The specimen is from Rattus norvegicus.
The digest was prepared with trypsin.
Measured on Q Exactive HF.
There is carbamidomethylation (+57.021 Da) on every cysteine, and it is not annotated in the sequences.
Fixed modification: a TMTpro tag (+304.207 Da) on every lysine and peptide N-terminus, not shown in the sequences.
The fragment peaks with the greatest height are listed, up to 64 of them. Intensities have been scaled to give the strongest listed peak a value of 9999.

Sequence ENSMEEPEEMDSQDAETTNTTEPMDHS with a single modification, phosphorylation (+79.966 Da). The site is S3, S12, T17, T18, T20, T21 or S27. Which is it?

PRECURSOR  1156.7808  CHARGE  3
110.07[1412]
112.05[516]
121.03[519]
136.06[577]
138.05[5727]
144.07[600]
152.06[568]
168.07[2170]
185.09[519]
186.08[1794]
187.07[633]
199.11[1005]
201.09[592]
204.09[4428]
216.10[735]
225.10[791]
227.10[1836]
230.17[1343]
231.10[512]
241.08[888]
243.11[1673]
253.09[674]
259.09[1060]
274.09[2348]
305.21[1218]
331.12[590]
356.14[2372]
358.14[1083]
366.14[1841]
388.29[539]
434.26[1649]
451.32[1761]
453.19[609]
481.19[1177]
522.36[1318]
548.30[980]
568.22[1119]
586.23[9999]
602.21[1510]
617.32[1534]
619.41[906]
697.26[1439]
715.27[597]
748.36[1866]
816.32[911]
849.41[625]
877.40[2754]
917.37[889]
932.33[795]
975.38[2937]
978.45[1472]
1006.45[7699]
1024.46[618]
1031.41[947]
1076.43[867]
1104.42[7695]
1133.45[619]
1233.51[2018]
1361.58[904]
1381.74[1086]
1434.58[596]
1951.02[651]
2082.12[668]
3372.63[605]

Result: site S3, ENS(ph)MEEPEEMDSQDAETTNTTEPMDHS. The assignment to S3 agrees with b5 at 975.38 and b6 at 1104.42, while the assignment to S12 does not. S3 fits b5 at 975.38 and b6 at 1104.42; the alternative, T17, fails to. b5 at 975.38 and b6 at 1104.42 will fit S3 but will not fit T18.

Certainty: 99%
Peaks accounted for:
* 586.23 = y5
* 1006.45 = b6-H3PO4
* 1104.42 = b6
* 975.38 = b5
* 877.40 = b5-H3PO4
* 356.14 = internal EEP
* 1233.51 = y11
* 748.36 = b4-H3PO4
* 227.10 = internal EP
* 243.11 = y2
* 434.26 = b1
* 617.32 = b3-H3PO4
* 602.21 = internal PEEMD
* 697.26 = y6-H2O
* 110.07 = H immonium
* 305.21 = intact tag
* 481.19 = internal PMDH
* 568.22 = y5-H2O
* 358.14 = y3
* 259.09 = internal EE
* 199.11 = internal EP-CO
* 548.30 = b2
* 1031.41 = y9
* 816.32 = y7
* 1361.58 = b9-H3PO4
* 917.37 = y8
* 241.08 = internal EE-H2O
* 1076.43 = a6
* 225.10 = y2-H2O
* 216.10 = internal SQ
* 253.09 = internal DH
* 187.07 = internal DA
* 715.27 = y6
* 201.09 = internal AE
* 331.12 = internal DSQ
* 231.10 = internal ET